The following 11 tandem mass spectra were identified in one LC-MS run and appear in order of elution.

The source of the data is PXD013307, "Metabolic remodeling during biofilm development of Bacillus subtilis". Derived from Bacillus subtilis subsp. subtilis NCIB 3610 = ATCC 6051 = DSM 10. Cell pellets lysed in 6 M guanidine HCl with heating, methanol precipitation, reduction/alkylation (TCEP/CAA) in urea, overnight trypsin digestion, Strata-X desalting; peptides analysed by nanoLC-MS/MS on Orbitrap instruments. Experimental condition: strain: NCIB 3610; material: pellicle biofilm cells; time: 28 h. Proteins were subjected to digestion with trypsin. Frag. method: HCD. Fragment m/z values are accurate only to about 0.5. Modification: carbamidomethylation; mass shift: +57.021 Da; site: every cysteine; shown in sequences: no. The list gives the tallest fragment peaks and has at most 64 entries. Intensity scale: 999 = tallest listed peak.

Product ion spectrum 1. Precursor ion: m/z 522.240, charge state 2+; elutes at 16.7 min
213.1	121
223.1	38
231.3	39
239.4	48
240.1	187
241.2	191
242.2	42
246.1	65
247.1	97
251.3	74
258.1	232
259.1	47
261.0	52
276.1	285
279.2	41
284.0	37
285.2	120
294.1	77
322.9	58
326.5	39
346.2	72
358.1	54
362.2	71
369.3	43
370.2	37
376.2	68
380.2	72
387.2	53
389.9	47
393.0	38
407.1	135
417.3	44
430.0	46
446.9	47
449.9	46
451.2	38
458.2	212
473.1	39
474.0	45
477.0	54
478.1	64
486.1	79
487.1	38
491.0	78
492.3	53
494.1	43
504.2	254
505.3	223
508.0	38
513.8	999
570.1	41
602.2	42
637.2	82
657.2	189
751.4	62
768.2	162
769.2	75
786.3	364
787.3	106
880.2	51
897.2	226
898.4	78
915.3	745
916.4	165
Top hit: KEESYMEK
Probability: 99%
Modified residues: none | Organism: Bacillus subtilis | Neutral mass: 1042.465 Da
Labelled peaks:
213.1	121	none
223.1	38	none
231.3	39	none
239.4	48	none
240.1	187	b2-H2O
241.2	191	b2-NH3
242.2	42	none
246.1	65	none
247.1	97	none
251.3	74	none
258.1	232	b2
259.1	47	none
261.0	52	none
276.1	285	y2
279.2	41	none
284.0	37	none
285.2	120	none
294.1	77	none
322.9	58	none
326.5	39	none
346.2	72	none
358.1	54	none
362.2	71	none
369.3	43	none
370.2	37	none
376.2	68	none
380.2	72	none
387.2	53	b3
389.9	47	none
393.0	38	none
407.1	135	y3
417.3	44	none
430.0	46	none
446.9	47	none
449.9	46	none
451.2	38	none
458.2	212	y7++
473.1	39	none
474.0	45	none
477.0	54	none
478.1	64	none
486.1	79	none
487.1	38	none
491.0	78	none
492.3	53	none
494.1	43	none
504.2	254	none
505.3	223	none
508.0	38	none
513.8	999	none
570.1	41	y4
602.2	42	none
637.2	82	b5
657.2	189	y5
751.4	62	none
768.2	162	b6
769.2	75	none
786.3	364	y6
787.3	106	y6 M+1
880.2	51	b7-NH3
897.2	226	b7
898.4	78	b7 M+1
915.3	745	y7
916.4	165	y7 M+1

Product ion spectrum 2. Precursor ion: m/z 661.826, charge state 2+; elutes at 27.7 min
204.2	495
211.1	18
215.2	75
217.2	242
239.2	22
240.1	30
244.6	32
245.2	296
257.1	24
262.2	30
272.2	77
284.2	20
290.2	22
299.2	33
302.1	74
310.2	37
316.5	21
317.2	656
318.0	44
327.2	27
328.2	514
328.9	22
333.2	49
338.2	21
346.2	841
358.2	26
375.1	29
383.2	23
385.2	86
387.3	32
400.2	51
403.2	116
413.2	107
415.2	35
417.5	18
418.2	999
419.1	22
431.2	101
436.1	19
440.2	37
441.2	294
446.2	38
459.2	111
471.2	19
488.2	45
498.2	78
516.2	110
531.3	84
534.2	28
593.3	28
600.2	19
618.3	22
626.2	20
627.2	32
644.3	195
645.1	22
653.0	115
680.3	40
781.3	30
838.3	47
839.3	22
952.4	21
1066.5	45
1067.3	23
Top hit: QQNNGTSFLASR
Probability: 90%
Modified residues: none | Organism: Bacillus subtilis | Neutral mass: 1321.637 Da
Labelled peaks:
204.2	495	none
211.1	18	none
215.2	75	none
217.2	242	none
239.2	22	b2-H2O
240.1	30	b2-NH3
244.6	32	none
245.2	296	y2-NH3
257.1	24	b2
262.2	30	y2
272.2	77	none
284.2	20	none
290.2	22	none
299.2	33	none
302.1	74	none
310.2	37	none
316.5	21	none
317.2	656	none
318.0	44	none
327.2	27	none
328.2	514	none
328.9	22	none
333.2	49	y3
338.2	21	none
346.2	841	none
358.2	26	none
375.1	29	none
383.2	23	none
385.2	86	none
387.3	32	none
400.2	51	none
403.2	116	none
413.2	107	none
415.2	35	none
417.5	18	none
418.2	999	none
419.1	22	none
431.2	101	none
436.1	19	none
440.2	37	none
441.2	294	none
446.2	38	y4
459.2	111	none
471.2	19	none
488.2	45	none
498.2	78	none
516.2	110	none
531.3	84	none
534.2	28	none
593.3	28	y5
600.2	19	none
618.3	22	none
626.2	20	b6-NH3
627.2	32	none
644.3	195	none
645.1	22	none
653.0	115	parent-H2O++
680.3	40	y6
781.3	30	y7
838.3	47	y8
839.3	22	y8 M+1
952.4	21	y9
1066.5	45	y10
1067.3	23	y10 M+1

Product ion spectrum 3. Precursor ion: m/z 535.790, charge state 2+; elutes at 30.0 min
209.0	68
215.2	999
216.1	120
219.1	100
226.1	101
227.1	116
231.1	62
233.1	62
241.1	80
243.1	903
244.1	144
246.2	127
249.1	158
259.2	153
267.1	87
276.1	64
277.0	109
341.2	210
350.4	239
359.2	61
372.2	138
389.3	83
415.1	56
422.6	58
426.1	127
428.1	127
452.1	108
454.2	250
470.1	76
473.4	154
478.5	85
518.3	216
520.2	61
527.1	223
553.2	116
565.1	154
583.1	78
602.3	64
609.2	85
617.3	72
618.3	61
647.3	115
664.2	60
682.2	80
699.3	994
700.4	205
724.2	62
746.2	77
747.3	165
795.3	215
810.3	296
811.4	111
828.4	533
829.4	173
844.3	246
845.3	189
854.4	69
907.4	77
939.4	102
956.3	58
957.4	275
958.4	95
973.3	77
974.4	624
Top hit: LEEPENIVK
Probability: 99%
Modified residues: none | Organism: Bacillus subtilis | Neutral mass: 1069.565 Da
Labelled peaks:
209.0	68	none
215.2	999	a2
216.1	120	none
219.1	100	none
226.1	101	none
227.1	116	none
231.1	62	none
233.1	62	none
241.1	80	none
243.1	903	b2
244.1	144	none
246.2	127	y2
249.1	158	none
259.2	153	none
267.1	87	none
276.1	64	none
277.0	109	none
341.2	210	y3-H2O or y6-H2O++
350.4	239	y6++
359.2	61	y3
372.2	138	b3
389.3	83	none
415.1	56	none
422.6	58	none
426.1	127	none
428.1	127	none
452.1	108	none
454.2	250	none
470.1	76	none
473.4	154	y4
478.5	85	none
518.3	216	none
520.2	61	none
527.1	223	none
553.2	116	none
565.1	154	none
583.1	78	none
602.3	64	y5
609.2	85	none
617.3	72	none
618.3	61	none
647.3	115	none
664.2	60	none
682.2	80	none
699.3	994	y6
700.4	205	y6 M+1
724.2	62	none
746.2	77	none
747.3	165	none
795.3	215	none
810.3	296	none
811.4	111	none
828.4	533	y7
829.4	173	y7 M+1
844.3	246	none
845.3	189	none
854.4	69	none
907.4	77	b8-NH3
939.4	102	none
956.3	58	none
957.4	275	y8
958.4	95	y8 M+1
973.3	77	none
974.4	624	none

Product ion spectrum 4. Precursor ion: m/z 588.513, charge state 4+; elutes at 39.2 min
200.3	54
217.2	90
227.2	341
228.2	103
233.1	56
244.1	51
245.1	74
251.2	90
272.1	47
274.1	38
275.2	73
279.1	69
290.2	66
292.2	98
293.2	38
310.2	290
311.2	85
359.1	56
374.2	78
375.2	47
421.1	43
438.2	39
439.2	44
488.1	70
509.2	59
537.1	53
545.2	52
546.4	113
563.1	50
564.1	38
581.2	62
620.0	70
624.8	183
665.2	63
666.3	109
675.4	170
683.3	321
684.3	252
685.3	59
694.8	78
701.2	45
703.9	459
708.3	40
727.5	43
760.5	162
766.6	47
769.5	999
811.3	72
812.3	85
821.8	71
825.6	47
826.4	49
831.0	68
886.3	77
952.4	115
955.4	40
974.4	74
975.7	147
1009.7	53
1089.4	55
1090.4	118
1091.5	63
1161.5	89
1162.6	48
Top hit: GIYDDQEEYFHDMAQAYKK
Probability: 99%
Modified residues: none | Organism: Bacillus subtilis | Neutral mass: 2350.023 Da
Labelled peaks:
200.3	54	none
217.2	90	none
227.2	341	none
228.2	103	none
233.1	56	none
244.1	51	none
245.1	74	none
251.2	90	none
272.1	47	none
274.1	38	none
275.2	73	y2
279.1	69	none
290.2	66	none
292.2	98	none
293.2	38	none
310.2	290	none
311.2	85	none
359.1	56	none
374.2	78	none
375.2	47	none
421.1	43	none
438.2	39	y3
439.2	44	none
488.1	70	none
509.2	59	y4
537.1	53	none
545.2	52	none
546.4	113	y9++
563.1	50	none
564.1	38	none
581.2	62	none
620.0	70	y10++
624.8	183	none
665.2	63	none
666.3	109	none
675.4	170	b6-NH3
683.3	321	none
684.3	252	none
685.3	59	none
694.8	78	none
701.2	45	y11++
703.9	459	none
708.3	40	y6
727.5	43	none
760.5	162	none
766.6	47	none
769.5	999	none
811.3	72	none
812.3	85	none
821.8	71	none
825.6	47	none
826.4	49	none
831.0	68	none
886.3	77	none
952.4	115	y15++
955.4	40	none
974.4	74	none
975.7	147	none
1009.7	53	y16++
1089.4	55	none
1090.4	118	none
1091.5	63	none
1161.5	89	none
1162.6	48	none

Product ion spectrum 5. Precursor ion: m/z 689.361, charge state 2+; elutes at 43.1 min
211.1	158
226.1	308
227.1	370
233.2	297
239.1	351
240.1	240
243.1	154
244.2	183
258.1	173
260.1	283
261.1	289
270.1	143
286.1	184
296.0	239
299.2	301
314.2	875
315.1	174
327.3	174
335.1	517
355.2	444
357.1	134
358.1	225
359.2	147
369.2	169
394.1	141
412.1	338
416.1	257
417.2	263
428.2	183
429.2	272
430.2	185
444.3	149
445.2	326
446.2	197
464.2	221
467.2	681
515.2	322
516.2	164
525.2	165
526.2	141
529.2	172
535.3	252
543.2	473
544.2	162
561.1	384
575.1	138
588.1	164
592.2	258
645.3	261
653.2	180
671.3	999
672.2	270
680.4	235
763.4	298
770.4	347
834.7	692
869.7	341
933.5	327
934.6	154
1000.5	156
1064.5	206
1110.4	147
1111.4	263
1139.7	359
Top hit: SPEMVASM[+15.9949]LGVLK
Probability: 99%
Modified residues: oxidation on M8 | Organism: Bacillus subtilis | Neutral mass: 1376.707 Da
Labelled peaks:
211.1	158	none
226.1	308	none
227.1	370	none
233.2	297	none
239.1	351	none
240.1	240	none
243.1	154	y2-NH3
244.2	183	none
258.1	173	none
260.1	283	y2
261.1	289	none
270.1	143	none
286.1	184	a3
296.0	239	b3-H2O
299.2	301	none
314.2	875	b3
315.1	174	none
327.3	174	none
335.1	517	none
355.2	444	none
357.1	134	none
358.1	225	none
359.2	147	none
369.2	169	none
394.1	141	none
412.1	338	none
416.1	257	y4
417.2	263	a4
428.2	183	none
429.2	272	none
430.2	185	none
444.3	149	none
445.2	326	b4
446.2	197	none
464.2	221	none
467.2	681	y9++
515.2	322	none
516.2	164	none
525.2	165	none
526.2	141	none
529.2	172	y5
535.3	252	none
543.2	473	none
544.2	162	none
561.1	384	none
575.1	138	none
588.1	164	none
592.2	258	none
645.3	261	none
653.2	180	none
671.3	999	none
672.2	270	none
680.4	235	parent-H2O++
763.4	298	y7
770.4	347	none
834.7	692	y8
869.7	341	none
933.5	327	y9
934.6	154	y9 M+1
1000.5	156	none
1064.5	206	y10
1110.4	147	none
1111.4	263	none
1139.7	359	none

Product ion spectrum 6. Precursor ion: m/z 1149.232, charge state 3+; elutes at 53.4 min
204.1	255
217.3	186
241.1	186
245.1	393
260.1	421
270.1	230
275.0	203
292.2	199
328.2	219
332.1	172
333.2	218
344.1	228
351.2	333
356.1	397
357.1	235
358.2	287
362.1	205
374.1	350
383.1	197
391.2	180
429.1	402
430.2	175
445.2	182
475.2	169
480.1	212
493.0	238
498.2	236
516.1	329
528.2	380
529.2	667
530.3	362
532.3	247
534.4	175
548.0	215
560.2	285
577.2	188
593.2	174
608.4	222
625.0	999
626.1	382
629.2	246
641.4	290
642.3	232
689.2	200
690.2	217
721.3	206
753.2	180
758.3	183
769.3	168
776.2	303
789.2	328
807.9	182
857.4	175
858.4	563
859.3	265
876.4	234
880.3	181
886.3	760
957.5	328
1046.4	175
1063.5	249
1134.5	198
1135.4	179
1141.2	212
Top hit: EEDFGKPFIAVCNSYIDIVPGHVHLQEFGK
Probability: 90%
Modified residues: only the fixed ones | Organism: Bacillus subtilis | Neutral mass: 3444.674 Da
Labelled peaks:
204.1	255	y2
217.3	186	none
241.1	186	b2-H2O or y4++
245.1	393	none
260.1	421	none
270.1	230	none
275.0	203	none
292.2	199	none
328.2	219	none
332.1	172	none
333.2	218	y3-H2O
344.1	228	none
351.2	333	y3
356.1	397	none
357.1	235	none
358.2	287	none
362.1	205	none
374.1	350	b3
383.1	197	none
391.2	180	none
429.1	402	none
430.2	175	none
445.2	182	none
475.2	169	none
480.1	212	none
493.0	238	none
498.2	236	none
516.1	329	none
528.2	380	none
529.2	667	none
530.3	362	none
532.3	247	b9++
534.4	175	none
548.0	215	none
560.2	285	b5-H2O
577.2	188	none
593.2	174	none
608.4	222	y5
625.0	999	y11++
626.1	382	none
629.2	246	none
641.4	290	none
642.3	232	none
689.2	200	b6-NH3
690.2	217	none
721.3	206	y6
753.2	180	none
758.3	183	none
769.3	168	none
776.2	303	none
789.2	328	none
807.9	182	none
857.4	175	none
858.4	563	y7
859.3	265	y7 M+1
876.4	234	none
880.3	181	none
886.3	760	none
957.5	328	y8
1046.4	175	b9-NH3
1063.5	249	b9
1134.5	198	b10
1135.4	179	b10 M+1
1141.2	212	none

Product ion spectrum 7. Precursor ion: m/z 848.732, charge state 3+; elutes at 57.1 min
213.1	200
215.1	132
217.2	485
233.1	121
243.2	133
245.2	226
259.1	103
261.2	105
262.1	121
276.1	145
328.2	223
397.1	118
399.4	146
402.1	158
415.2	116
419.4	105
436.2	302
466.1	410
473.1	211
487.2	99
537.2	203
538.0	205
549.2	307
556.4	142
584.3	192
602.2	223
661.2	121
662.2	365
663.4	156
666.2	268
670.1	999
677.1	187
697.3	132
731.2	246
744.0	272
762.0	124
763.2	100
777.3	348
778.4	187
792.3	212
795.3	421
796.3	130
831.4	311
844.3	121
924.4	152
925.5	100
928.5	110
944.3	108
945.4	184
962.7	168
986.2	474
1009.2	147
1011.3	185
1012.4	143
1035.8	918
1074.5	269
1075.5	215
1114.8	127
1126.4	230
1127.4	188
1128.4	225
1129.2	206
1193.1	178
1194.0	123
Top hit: FQQGTAESLPFPDDSFDIITCR
Probability: 99%
Modified residues: only the fixed ones | Organism: Bacillus subtilis | Neutral mass: 2543.174 Da
Labelled peaks:
213.1	200	none
215.1	132	none
217.2	485	none
233.1	121	none
243.2	133	none
245.2	226	none
259.1	103	b2-NH3
261.2	105	none
262.1	121	none
276.1	145	b2
328.2	223	none
397.1	118	none
399.4	146	none
402.1	158	none
415.2	116	none
419.4	105	none
436.2	302	y3
466.1	410	none
473.1	211	none
487.2	99	none
537.2	203	none
538.0	205	none
549.2	307	y4
556.4	142	none
584.3	192	none
602.2	223	none
661.2	121	none
662.2	365	y5
663.4	156	y5 M+1
666.2	268	none
670.1	999	y11++
677.1	187	none
697.3	132	none
731.2	246	none
744.0	272	none
762.0	124	none
763.2	100	none
777.3	348	y6
778.4	187	y6 M+1
792.3	212	y13++
795.3	421	none
796.3	130	none
831.4	311	none
844.3	121	none
924.4	152	y7
925.5	100	y7 M+1
928.5	110	none
944.3	108	none
945.4	184	b9-NH3
962.7	168	none
986.2	474	none
1009.2	147	none
1011.3	185	y8
1012.4	143	y8 M+1
1035.8	918	none
1074.5	269	none
1075.5	215	none
1114.8	127	none
1126.4	230	y9
1127.4	188	y9 M+1
1128.4	225	none
1129.2	206	none
1193.1	178	none
1194.0	123	none

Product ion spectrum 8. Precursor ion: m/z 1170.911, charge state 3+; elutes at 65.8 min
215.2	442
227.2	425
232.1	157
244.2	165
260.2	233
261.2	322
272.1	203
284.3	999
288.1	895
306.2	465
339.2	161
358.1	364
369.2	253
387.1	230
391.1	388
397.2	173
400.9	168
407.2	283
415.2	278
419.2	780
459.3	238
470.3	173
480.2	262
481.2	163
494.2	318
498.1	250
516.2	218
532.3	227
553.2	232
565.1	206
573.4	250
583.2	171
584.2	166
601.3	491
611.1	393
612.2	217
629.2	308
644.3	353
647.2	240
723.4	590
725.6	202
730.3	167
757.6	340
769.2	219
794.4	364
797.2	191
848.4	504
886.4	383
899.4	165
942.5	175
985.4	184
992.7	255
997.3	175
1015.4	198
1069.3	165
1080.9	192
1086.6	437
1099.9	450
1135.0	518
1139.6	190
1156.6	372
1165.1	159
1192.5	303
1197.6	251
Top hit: TLGPEMWEALDGNIHTFVAGAGSGGTFAGTASFLK
Probability: 99%
Modified residues: none | Organism: Bacillus subtilis | Neutral mass: 3509.711 Da
Labelled peaks:
215.2	442	b2
227.2	425	none
232.1	157	none
244.2	165	a3
260.2	233	y2
261.2	322	none
272.1	203	b3
284.3	999	none
288.1	895	none
306.2	465	none
339.2	161	none
358.1	364	none
369.2	253	b4
387.1	230	none
391.1	388	none
397.2	173	none
400.9	168	none
407.2	283	y3
415.2	278	none
419.2	780	none
459.3	238	none
470.3	173	none
480.2	262	b5-H2O
481.2	163	none
494.2	318	y4
498.1	250	b5
516.2	218	none
532.3	227	none
553.2	232	none
565.1	206	none
573.4	250	none
583.2	171	none
584.2	166	none
601.3	491	none
611.1	393	none
612.2	217	none
629.2	308	b6
644.3	353	none
647.2	240	none
723.4	590	y7
725.6	202	none
730.3	167	none
757.6	340	none
769.2	219	none
794.4	364	y8
797.2	191	b7-H2O
848.4	504	none
886.4	383	none
899.4	165	none
942.5	175	none
985.4	184	none
992.7	255	y21++
997.3	175	b9-H2O or b18-H2O++
1015.4	198	b9
1069.3	165	none
1080.9	192	none
1086.6	437	none
1099.9	450	none
1135.0	518	b22++ or y24++
1139.6	190	none
1156.6	372	y12
1165.1	159	parent-H2O+++
1192.5	303	y25++
1197.6	251	b24-H2O++

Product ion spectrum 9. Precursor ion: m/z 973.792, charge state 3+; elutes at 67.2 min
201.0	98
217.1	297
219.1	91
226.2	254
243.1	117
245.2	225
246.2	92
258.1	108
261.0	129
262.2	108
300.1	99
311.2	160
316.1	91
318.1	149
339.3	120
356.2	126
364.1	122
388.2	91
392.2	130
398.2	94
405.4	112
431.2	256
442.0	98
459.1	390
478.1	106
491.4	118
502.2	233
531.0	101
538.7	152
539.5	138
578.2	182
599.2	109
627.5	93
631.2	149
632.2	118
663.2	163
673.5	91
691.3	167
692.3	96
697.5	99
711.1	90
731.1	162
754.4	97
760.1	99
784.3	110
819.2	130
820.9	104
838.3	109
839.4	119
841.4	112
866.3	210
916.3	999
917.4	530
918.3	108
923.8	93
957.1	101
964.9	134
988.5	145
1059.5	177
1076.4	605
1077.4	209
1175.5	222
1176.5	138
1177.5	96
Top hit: LM[+15.9949]GLFIFQEEEPFFVCPGMEAGQAR
Probability: 99%
Modified residues: oxidation on M2 | Organism: Bacillus subtilis | Neutral mass: 2918.354 Da
Labelled peaks:
201.0	98	none
217.1	297	none
219.1	91	none
226.2	254	none
243.1	117	b2-H2O
245.2	225	none
246.2	92	none
258.1	108	none
261.0	129	b2
262.2	108	none
300.1	99	b3-H2O
311.2	160	none
316.1	91	y6++
318.1	149	b3
339.3	120	none
356.2	126	y3-H2O
364.1	122	none
388.2	91	none
392.2	130	none
398.2	94	none
405.4	112	none
431.2	256	y4 or b4
442.0	98	none
459.1	390	y9++
478.1	106	none
491.4	118	none
502.2	233	y5
531.0	101	none
538.7	152	y10++
539.5	138	none
578.2	182	b5
599.2	109	none
627.5	93	none
631.2	149	y6
632.2	118	none
663.2	163	none
673.5	91	none
691.3	167	b6
692.3	96	b6 M+1
697.5	99	none
711.1	90	none
731.1	162	none
754.4	97	none
760.1	99	none
784.3	110	y14++
819.2	130	y8
820.9	104	none
838.3	109	b7
839.4	119	none
841.4	112	none
866.3	210	none
916.3	999	y9
917.4	530	y9 M+1
918.3	108	none
923.8	93	none
957.1	101	none
964.9	134	none
988.5	145	none
1059.5	177	none
1076.4	605	y10
1077.4	209	y10 M+1
1175.5	222	y11
1176.5	138	y11 M+1
1177.5	96	none

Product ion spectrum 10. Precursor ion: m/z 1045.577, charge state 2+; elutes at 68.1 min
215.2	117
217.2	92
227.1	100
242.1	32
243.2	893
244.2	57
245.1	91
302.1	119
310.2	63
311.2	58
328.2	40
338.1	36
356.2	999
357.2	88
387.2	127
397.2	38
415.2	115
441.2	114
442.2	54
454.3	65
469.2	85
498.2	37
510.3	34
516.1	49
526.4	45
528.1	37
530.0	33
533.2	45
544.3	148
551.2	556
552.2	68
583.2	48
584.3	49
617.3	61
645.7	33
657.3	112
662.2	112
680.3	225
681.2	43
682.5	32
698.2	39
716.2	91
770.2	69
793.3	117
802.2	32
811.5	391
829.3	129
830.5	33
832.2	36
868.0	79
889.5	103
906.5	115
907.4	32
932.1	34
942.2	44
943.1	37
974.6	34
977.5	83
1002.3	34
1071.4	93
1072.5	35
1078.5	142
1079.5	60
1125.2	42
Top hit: IELLPFGIETALIEPGSYK
Probability: 99%
Modified residues: none | Organism: Bacillus subtilis | Neutral mass: 2089.139 Da
Labelled peaks:
215.2	117	a2
217.2	92	none
227.1	100	none
242.1	32	none
243.2	893	b2
244.2	57	none
245.1	91	none
302.1	119	none
310.2	63	y2
311.2	58	none
328.2	40	a3
338.1	36	b3-H2O
356.2	999	b3
357.2	88	b3 M+1
387.2	127	none
397.2	38	y3
415.2	115	none
441.2	114	a4
442.2	54	none
454.3	65	y4
469.2	85	b4
498.2	37	none
510.3	34	none
516.1	49	none
526.4	45	none
528.1	37	none
530.0	33	none
533.2	45	y5-H2O
544.3	148	none
551.2	556	y5
552.2	68	y5 M+1
583.2	48	none
584.3	49	none
617.3	61	none
645.7	33	none
657.3	112	none
662.2	112	y6-H2O
680.3	225	y6
681.2	43	y6 M+1
682.5	32	none
698.2	39	none
716.2	91	none
770.2	69	none
793.3	117	y7
802.2	32	none
811.5	391	y15++
829.3	129	none
830.5	33	none
832.2	36	none
868.0	79	y16++
889.5	103	y8-NH3
906.5	115	y8
907.4	32	y8 M+1
932.1	34	none
942.2	44	none
943.1	37	none
974.6	34	none
977.5	83	y9
1002.3	34	none
1071.4	93	none
1072.5	35	none
1078.5	142	y10
1079.5	60	y10 M+1
1125.2	42	none

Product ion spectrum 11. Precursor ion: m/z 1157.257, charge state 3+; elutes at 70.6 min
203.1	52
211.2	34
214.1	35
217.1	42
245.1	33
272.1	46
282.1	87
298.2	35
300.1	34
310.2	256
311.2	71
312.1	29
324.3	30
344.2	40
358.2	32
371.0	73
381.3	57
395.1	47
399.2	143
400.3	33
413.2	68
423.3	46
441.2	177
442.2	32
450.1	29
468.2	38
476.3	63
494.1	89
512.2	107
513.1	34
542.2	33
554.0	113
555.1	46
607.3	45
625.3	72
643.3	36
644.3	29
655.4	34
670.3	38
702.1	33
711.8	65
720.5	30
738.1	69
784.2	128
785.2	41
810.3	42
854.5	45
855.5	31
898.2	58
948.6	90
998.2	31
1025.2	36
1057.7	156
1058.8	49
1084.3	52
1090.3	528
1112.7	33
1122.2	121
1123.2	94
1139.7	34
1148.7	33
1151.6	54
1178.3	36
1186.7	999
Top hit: TTPVLMLDDIGAESMTSWVRDEVIGTVLQHR
Probability: 90%
Modified residues: none | Organism: Bacillus subtilis | Neutral mass: 3468.749 Da
Labelled peaks:
203.1	52	b2
211.2	34	none
214.1	35	none
217.1	42	none
245.1	33	none
272.1	46	a3
282.1	87	b3-H2O
298.2	35	none
300.1	34	b3
310.2	256	none
311.2	71	none
312.1	29	none
324.3	30	none
344.2	40	none
358.2	32	none
371.0	73	none
381.3	57	b4-H2O
395.1	47	none
399.2	143	b4
400.3	33	b4 M+1
413.2	68	none
423.3	46	none
441.2	177	none
442.2	32	none
450.1	29	none
468.2	38	none
476.3	63	none
494.1	89	b5-H2O or b9++
512.2	107	b5
513.1	34	b5 M+1
542.2	33	none
554.0	113	none
555.1	46	none
607.3	45	none
625.3	72	b6-H2O
643.3	36	b6
644.3	29	none
655.4	34	none
670.3	38	none
702.1	33	none
711.8	65	none
720.5	30	none
738.1	69	none
784.2	128	none
785.2	41	none
810.3	42	y7
854.5	45	none
855.5	31	none
898.2	58	none
948.6	90	y16++
998.2	31	none
1025.2	36	none
1057.7	156	y18++ or y28+++
1058.8	49	none
1084.3	52	none
1090.3	528	y29+++
1112.7	33	none
1122.2	121	y19++
1123.2	94	none
1139.7	34	none
1148.7	33	none
1151.6	54	none
1178.3	36	none
1186.7	999	none